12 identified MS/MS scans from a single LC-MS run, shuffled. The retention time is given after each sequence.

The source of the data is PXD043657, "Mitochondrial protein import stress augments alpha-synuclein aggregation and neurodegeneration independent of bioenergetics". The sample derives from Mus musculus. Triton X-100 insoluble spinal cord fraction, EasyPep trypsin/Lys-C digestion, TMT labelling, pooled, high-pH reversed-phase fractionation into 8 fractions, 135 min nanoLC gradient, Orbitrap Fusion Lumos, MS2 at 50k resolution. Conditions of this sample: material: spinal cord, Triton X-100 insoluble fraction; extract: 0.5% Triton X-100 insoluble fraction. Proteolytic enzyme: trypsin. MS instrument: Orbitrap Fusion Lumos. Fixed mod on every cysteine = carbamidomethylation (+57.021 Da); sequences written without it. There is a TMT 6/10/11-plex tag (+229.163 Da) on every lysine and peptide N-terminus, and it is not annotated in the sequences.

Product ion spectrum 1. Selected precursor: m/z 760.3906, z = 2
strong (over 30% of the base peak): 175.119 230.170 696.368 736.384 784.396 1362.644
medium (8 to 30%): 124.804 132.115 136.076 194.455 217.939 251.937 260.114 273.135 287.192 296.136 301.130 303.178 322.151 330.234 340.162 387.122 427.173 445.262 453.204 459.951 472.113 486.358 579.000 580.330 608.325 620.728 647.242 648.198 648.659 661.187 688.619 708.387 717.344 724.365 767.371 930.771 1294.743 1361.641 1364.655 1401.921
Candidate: GASYQPPASEQR (99%)
Assignments: 175.12 = y1 | 303.18 = y2 | 784.40 = y7 | 287.19 = b1 | 445.26 = b3 | 608.33 = b4 | 736.38 = b5 | 767.37 = y7-17 | 330.23 = a2 | 580.33 = a4 | 708.39 = a5 | 136.08 = immonium Y | 230.17 = tag ion
RT (min): 33.0

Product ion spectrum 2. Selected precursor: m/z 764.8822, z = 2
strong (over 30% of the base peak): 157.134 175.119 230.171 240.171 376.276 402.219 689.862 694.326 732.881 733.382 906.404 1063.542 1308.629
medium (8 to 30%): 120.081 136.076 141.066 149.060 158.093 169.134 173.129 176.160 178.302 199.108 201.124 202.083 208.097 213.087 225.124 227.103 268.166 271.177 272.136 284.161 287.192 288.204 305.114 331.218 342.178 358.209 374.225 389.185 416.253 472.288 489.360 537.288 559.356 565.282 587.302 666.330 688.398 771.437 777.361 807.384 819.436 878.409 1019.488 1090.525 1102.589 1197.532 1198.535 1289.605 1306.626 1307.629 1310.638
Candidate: GDYEM(+15.99)EIASLR (99%)
Assignments: 175.12 = y1 | 288.20 = y2 | 559.36 = y5 | 688.40 = y6 | 287.19 = b1 | 402.22 = b2 | 565.28 = b3 | 694.33 = b4 | 158.09 = y1-17 | 271.18 = y2-17 | 358.21 = y3-17 | 771.44 = y7-64 | 1063.54 = y9-64 | 777.36 = b5-64 | 906.40 = b6-64 | 1019.49 = b7-64 | 1090.53 = b8-64 | 374.23 = a2 | 537.29 = a3 | 666.33 = a4 | 732.88 = prec-64^2+ | 136.08 = immonium Y | 230.17 = tag ion | 733.38 = prec-64^2+ M+1
RT (min): 86.1

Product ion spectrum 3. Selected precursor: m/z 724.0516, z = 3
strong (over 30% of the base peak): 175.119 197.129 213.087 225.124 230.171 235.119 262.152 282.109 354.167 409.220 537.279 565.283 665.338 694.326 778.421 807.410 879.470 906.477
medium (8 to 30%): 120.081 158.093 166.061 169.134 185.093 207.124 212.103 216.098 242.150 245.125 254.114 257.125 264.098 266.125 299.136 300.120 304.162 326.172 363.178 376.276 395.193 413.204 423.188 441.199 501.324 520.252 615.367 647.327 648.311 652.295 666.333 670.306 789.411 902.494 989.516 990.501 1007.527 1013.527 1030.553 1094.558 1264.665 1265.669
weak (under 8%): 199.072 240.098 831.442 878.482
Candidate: GYDELVPHQISVVAEER (99%)
Assignments: 175.12 = y1 | 304.16 = y2 | 789.41 = y7 | 902.49 = y8 | 1030.55 = y9 | 1264.67 = y11 | 565.28 = b3 | 694.33 = b4 | 807.41 = b5 | 906.48 = b6 | 158.09 = y1-17 | 1013.53 = y9-17 | 989.52 = b16-18^2+ | 666.33 = a4 | 878.48 = a6 | 363.18 = internal PHQ | 230.17 = tag ion | 1265.67 = y11 M+1
RT (min): 93.3

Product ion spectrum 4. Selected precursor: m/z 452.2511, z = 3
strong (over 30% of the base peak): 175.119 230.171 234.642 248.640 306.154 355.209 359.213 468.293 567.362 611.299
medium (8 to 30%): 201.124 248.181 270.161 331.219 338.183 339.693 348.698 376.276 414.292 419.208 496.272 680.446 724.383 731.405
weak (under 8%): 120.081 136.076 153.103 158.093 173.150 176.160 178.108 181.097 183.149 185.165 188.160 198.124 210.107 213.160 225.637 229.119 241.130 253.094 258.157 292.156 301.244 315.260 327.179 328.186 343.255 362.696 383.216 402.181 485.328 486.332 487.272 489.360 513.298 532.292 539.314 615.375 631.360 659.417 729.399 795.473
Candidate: EHDLVLPM(+15.99)R (99%)
Assignments: 175.12 = y1 | 419.21 = y3 | 210.11 = y3^2+ | 532.29 = y4 | 631.36 = y5 | 359.21 = b1 | 496.27 = b2 | 248.64 = b2^2+ | 611.30 = b3 | 306.15 = b3^2+ | 724.38 = b4 | 362.70 = b4^2+ | 158.09 = y1-17 | 258.16 = y2-64 | 355.21 = y3-64 | 402.18 = y3-17 | 178.11 = y3-64^2+ | 468.29 = y4-64 | 567.36 = y5-64 | 680.45 = y6-64 | 795.47 = y7-64 | 331.22 = a1 | 185.17 = internal LV-28 | 201.12 = internal DL-28 | 213.16 = internal LV | 229.12 = internal DL | 253.09 = internal HD | 328.19 = internal DLV | 230.17 = tag ion
RT (min): 55.6

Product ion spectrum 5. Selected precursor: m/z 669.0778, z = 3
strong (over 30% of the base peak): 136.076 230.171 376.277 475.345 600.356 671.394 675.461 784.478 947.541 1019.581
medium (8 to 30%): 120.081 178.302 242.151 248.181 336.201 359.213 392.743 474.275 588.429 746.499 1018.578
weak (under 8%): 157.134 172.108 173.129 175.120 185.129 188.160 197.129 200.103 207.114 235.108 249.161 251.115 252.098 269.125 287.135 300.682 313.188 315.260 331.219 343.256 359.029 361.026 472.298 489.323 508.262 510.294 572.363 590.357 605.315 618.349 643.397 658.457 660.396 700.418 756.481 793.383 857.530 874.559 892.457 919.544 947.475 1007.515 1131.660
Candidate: ELQALYALQASIVK (99%)
Assignments: 376.28 = y1 | 475.35 = y2 | 588.43 = y3 | 675.46 = y4 | 746.50 = y5 | 874.56 = y6 | 359.21 = b1 | 472.30 = b2 | 600.36 = b3 | 671.39 = b4 | 784.48 = b5 | 947.54 = b6 | 1018.58 = b7 | 1131.66 = b8 | 857.53 = y6-17 | 331.22 = a1 | 572.36 = a3 | 643.40 = a4 | 756.48 = a5 | 919.54 = a6 | 157.13 = internal AL-28 | 172.11 = internal QA-28 | 185.13 = internal AL | 200.10 = internal QA | 207.11 = internal YA-28 | 235.11 = internal YA | 242.15 = internal LQ | 269.13 = internal QAS-18 | 287.14 = internal QAS | 313.19 = internal LQA | 136.08 = immonium Y | 230.17 = tag ion | 1019.58 = b7 M+1
RT (min): 123.3

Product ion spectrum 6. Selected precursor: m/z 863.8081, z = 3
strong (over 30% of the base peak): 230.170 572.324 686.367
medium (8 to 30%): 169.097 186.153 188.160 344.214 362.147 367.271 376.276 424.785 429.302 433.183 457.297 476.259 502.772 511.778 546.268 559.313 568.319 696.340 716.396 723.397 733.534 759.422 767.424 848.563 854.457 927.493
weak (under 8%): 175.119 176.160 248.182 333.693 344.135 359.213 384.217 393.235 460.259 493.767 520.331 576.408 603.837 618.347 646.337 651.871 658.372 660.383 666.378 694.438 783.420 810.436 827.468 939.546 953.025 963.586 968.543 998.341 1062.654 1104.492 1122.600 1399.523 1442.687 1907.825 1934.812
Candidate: GGIDNPAITSDQEVDDKK (99%)
Assignments: 376.28 = y1 | 733.53 = y2 | 367.27 = y2^2+ | 848.56 = y3 | 424.79 = y3^2+ | 963.59 = y4 | 1062.65 = y5 | 660.38 = y7^2+ | 344.21 = b2 | 457.30 = b3 | 572.32 = b4 | 686.37 = b5 | 783.42 = b6 | 854.46 = b7 | 651.87 = y7-17^2+ | 429.30 = a3 | 658.37 = a5 | 169.10 = internal PA | 230.17 = tag ion
RT (min): 78.6

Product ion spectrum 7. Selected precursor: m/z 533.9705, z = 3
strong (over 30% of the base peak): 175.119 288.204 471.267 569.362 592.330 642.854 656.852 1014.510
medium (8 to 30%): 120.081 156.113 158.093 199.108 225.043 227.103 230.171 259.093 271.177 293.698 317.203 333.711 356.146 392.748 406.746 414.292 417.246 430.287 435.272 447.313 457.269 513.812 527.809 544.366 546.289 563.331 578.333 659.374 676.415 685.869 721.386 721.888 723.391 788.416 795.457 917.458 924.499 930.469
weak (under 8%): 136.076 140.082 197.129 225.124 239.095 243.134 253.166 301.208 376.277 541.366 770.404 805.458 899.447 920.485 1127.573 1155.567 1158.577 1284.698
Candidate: SLRPEEIEELR (99%)
Assignments: 175.12 = y1 | 288.20 = y2 | 417.25 = y3 | 546.29 = y4 | 659.37 = y5 | 788.42 = y6 | 917.46 = y7 | 1014.51 = y8 | 317.20 = b1 | 430.29 = b2 | 293.70 = b3^2+ | 406.75 = b5^2+ | 471.27 = b6^2+ | 527.81 = b7^2+ | 592.33 = b8^2+ | 656.85 = b9^2+ | 158.09 = y1-17 | 271.18 = y2-17 | 770.40 = y6-18 | 899.45 = y7-18 | 569.36 = b3-17 | 333.71 = b4-17^2+ | 795.46 = b5-17 | 924.50 = b6-17 | 199.11 = internal PE-28 | 225.12 = internal EI-18 | 227.10 = internal PE | 243.13 = internal EI | 259.09 = internal EE | 356.15 = internal PEE | 230.17 = tag ion
RT (min): 81.4

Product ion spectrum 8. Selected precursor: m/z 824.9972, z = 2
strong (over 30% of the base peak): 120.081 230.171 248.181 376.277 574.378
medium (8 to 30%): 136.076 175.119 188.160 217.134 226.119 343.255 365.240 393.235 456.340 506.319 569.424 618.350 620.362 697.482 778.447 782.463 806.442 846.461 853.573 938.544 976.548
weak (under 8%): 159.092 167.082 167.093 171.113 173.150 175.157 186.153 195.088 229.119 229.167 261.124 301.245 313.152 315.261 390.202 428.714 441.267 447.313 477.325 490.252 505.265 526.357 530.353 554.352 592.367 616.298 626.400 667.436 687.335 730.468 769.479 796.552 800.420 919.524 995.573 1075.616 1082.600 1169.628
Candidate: YLNWIGVPTK (99%)
Assignments: 376.28 = y1 | 477.33 = y2 | 574.38 = y3 | 730.47 = y5 | 393.24 = b1 | 506.32 = b2 | 620.36 = b3 | 806.44 = b4 | 919.52 = b5 | 976.55 = b6 | 1075.62 = b7 | 365.24 = a1 | 592.37 = a3 | 778.45 = a4 | 136.08 = immonium Y | 159.09 = immonium W | 230.17 = tag ion
RT (min): 107.0

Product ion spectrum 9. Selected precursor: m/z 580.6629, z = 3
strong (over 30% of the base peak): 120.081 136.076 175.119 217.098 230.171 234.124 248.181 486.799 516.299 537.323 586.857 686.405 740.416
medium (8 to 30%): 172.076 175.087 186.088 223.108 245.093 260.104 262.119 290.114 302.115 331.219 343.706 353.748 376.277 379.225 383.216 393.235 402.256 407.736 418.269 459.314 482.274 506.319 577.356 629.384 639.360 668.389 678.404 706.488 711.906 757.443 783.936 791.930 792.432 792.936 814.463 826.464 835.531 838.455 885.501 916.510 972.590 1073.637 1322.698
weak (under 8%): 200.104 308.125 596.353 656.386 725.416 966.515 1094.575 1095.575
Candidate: TANLGAGAAQPLRDR (99%)
Assignments: 175.12 = y1 | 656.39 = y5 | 331.22 = b1 | 402.26 = b2 | 516.30 = b3 | 629.38 = b4 | 686.41 = b5 | 757.44 = b6 | 814.46 = b7 | 885.50 = b8 | 639.36 = y5-17 | 838.46 = y7-17 | 966.52 = y9-17 | 1094.58 = y11-17 | 668.39 = b5-18 | 740.42 = b6-17 | 186.09 = internal GAG | 200.10 = internal AGA | 482.27 = internal PLRD | 230.17 = tag ion | 1095.58 = y11-17 M+1
RT (min): 51.0

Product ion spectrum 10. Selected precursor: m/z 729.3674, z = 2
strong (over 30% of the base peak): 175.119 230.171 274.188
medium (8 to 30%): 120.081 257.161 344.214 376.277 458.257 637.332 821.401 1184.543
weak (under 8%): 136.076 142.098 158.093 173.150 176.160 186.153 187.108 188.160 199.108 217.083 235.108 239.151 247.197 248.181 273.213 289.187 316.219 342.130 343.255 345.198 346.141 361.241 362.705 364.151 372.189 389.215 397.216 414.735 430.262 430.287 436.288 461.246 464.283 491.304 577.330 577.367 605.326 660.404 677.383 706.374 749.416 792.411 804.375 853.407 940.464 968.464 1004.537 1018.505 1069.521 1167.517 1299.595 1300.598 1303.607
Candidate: NNFTDFTDVR (99%)
Assignments: 175.12 = y1 | 274.19 = y2 | 389.22 = y3 | 637.33 = y5 | 853.41 = y7 | 344.21 = b1 | 458.26 = b2 | 605.33 = b3 | 706.37 = b4 | 821.40 = b5 | 968.46 = b6 | 1069.52 = b7 | 1184.54 = b8 | 158.09 = y1-17 | 257.16 = y2-17 | 372.19 = y3-17 | 804.38 = b5-17 | 1167.52 = b8-17 | 316.22 = a1 | 430.26 = a2 | 577.33 = a3 | 217.08 = internal TD | 346.14 = internal FTD-18 | 364.15 = internal FTD | 120.08 = immonium F | 230.17 = tag ion
RT (min): 81.3

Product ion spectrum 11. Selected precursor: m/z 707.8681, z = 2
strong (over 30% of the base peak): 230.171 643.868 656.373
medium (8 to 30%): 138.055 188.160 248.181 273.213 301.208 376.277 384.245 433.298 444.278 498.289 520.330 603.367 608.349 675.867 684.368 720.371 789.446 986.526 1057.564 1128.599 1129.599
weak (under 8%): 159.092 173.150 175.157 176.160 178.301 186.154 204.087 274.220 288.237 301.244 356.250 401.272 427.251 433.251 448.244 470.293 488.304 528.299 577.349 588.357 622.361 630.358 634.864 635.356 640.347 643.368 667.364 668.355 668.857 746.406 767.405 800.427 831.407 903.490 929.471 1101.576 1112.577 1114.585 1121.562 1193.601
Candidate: AM(+15.99)NWM(+15.99)SGK (99%)
Assignments: 376.28 = y1 | 433.30 = y2 | 520.33 = y3 | 667.36 = y4 | 301.21 = b1 | 448.24 = b2 | 603.37 = y4-64 | 789.45 = y5-64 | 903.49 = y6-64 | 384.25 = b2-64 | 498.29 = b3-64 | 684.37 = b4-64 | 831.41 = b5-64 | 273.21 = a1 | 675.87 = prec-64^2+ | 159.09 = immonium W | 230.17 = tag ion
RT (min): 49.0

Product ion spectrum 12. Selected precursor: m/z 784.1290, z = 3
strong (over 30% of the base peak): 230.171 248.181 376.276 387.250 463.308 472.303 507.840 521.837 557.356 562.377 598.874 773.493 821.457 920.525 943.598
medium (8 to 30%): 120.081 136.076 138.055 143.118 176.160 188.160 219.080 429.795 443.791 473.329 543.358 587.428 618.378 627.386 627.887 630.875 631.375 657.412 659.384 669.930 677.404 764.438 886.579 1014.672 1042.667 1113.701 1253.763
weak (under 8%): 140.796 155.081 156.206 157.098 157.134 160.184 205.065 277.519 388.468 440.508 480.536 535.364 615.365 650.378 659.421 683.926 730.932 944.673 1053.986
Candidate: KADIGVAM(+15.99)GIVGSDVSK (99%)
Assignments: 376.28 = y1 | 463.31 = y2 | 562.38 = y3 | 677.40 = y4 | 764.44 = y5 | 821.46 = y6 | 920.53 = y7 | 587.43 = b1 | 773.49 = b3 | 387.25 = b3^2+ | 886.58 = b4 | 443.79 = b4^2+ | 943.60 = b5 | 472.30 = b5^2+ | 1042.67 = b6 | 521.84 = b6^2+ | 1113.70 = b7 | 557.36 = b7^2+ | 630.88 = b8^2+ | 659.38 = b9^2+ | 1253.76 = b9-64 | 650.38 = b9-18^2+ | 1014.67 = a6 | 157.10 = internal GV | 205.07 = internal M(+15.99)G | 219.08 = internal AM(+15.99) | 230.17 = tag ion | 631.38 = b8^2+ M+1
RT (min): 80.3